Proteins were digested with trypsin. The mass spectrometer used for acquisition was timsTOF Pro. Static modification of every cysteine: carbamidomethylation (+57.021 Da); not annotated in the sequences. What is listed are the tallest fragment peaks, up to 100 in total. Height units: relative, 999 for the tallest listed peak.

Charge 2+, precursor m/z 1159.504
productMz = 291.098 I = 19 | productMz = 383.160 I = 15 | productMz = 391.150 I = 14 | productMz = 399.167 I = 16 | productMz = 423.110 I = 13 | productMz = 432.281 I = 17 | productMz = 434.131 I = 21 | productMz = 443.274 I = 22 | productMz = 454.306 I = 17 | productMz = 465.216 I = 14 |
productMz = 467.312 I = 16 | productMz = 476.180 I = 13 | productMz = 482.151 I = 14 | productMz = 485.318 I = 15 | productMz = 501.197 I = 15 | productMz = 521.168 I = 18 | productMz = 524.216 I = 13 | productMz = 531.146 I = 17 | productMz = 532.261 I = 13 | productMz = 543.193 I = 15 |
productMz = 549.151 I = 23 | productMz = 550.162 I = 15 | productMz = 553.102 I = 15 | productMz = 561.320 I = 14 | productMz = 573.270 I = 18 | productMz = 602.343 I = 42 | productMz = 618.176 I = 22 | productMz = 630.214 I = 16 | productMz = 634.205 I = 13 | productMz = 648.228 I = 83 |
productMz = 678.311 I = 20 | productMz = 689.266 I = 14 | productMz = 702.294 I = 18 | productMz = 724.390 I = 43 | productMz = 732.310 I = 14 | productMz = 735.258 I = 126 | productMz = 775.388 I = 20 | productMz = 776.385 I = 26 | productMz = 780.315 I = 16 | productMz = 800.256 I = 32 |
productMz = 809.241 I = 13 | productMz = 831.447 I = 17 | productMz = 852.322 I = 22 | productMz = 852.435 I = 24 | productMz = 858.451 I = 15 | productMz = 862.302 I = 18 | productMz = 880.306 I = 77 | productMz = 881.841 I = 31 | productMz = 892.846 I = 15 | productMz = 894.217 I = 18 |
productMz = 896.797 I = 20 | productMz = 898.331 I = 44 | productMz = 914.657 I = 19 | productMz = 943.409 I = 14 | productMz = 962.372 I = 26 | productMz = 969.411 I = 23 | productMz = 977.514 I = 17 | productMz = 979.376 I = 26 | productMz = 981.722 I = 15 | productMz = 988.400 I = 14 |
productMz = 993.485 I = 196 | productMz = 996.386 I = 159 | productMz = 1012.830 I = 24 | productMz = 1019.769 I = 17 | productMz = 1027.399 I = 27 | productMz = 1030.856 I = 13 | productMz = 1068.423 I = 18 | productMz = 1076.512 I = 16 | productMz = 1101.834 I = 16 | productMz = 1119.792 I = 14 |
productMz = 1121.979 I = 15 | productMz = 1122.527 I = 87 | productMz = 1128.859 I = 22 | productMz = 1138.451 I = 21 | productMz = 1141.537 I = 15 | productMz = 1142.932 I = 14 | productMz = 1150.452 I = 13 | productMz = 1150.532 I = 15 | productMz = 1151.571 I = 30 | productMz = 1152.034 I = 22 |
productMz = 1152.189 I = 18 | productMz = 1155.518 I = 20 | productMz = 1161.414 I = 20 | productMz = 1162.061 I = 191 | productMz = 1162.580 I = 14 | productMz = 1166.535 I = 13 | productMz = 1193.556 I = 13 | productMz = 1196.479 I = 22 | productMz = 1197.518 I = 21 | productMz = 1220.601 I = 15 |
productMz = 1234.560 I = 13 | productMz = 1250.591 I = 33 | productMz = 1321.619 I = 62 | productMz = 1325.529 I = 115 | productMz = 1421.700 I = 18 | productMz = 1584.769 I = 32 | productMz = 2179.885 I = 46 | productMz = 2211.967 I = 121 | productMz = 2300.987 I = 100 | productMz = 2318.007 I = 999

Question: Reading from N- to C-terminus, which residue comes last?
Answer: K, that is, lysine.

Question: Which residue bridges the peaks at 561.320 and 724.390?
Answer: The spacing of 163.070 matches tyrosine (Y), whose residue mass is 163.063.

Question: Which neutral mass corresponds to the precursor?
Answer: Subtract 1.00728 from the m/z and multiply the result by 2: 2316.993 Da.

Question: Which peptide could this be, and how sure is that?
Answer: DGSCEVSYVAQEPGDYEVSVK, probability 0.99

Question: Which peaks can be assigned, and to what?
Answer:
- 432.281: y4
- 561.320: y5 +E
- 724.390: y6 +Y
- 993.485: y9 +PGD
- 1122.527: y10 +E
- 1250.591: y11 +Q
- 1321.619: y12 +A
- 549.151: b5
- 648.228: b6 +V
- 735.258: b7 +S
- 898.331: b8 +Y
- 1068.423: b10 +VA
- 1196.479: b11 +Q
- 1325.529: b12 +E
- 531.146: b5-H2O
- 630.214: b6-H2O
- 880.306: b8-H2O
- 979.376: b9-H2O
- 521.168: a5
- 2318.007: precursor
- 434.131: int(GSCE)
- 476.180: int(SCEV)

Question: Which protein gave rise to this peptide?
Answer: Filamin B, like (A0A8C7NL54, Oncorhynchus mykiss), residues 2264 to 2284 (shared; other genes: 12).

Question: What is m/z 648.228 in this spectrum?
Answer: The signal at m/z 648.228 is annotated b6: the first 6 residues (DGSCEV), charge 1+.

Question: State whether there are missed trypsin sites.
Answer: It has none.